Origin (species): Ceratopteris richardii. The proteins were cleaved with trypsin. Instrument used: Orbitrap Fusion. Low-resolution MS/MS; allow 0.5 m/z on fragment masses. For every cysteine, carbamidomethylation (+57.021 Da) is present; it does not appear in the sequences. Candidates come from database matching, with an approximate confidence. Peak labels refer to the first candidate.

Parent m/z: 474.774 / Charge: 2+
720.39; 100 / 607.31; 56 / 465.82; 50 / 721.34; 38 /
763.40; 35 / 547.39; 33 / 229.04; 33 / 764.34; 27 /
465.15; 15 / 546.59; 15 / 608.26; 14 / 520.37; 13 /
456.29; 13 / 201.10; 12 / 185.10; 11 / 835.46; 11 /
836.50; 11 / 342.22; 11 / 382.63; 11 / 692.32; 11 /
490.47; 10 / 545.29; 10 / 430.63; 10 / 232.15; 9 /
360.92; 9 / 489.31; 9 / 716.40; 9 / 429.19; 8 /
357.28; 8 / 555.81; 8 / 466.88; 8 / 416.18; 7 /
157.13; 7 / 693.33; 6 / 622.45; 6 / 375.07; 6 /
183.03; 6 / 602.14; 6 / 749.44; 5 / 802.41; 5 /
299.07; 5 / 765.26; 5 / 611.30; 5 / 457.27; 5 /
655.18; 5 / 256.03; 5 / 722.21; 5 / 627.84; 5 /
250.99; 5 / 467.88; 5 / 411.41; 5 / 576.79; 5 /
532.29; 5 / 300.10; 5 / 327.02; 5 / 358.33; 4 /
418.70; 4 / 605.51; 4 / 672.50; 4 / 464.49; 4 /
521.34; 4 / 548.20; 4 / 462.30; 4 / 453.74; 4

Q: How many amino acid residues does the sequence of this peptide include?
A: 8 amino acid residues.

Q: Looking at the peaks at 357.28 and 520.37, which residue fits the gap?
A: gap=163.09; residue=tyrosine (Y); residue mass=163.06

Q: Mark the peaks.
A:
201.10 → a2
229.04 → b2
342.22 → b3
357.28 → y3
360.92 → y6++
429.19 → b4
465.82 → precursor-H2O++
520.37 → y4
521.34 → y4 isotope
607.31 → y5
608.26 → y5 isotope
720.39 → y6
721.34 → y6 isotope
802.41 → b7
835.46 → y7

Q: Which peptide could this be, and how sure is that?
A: LDISYPIK [99%]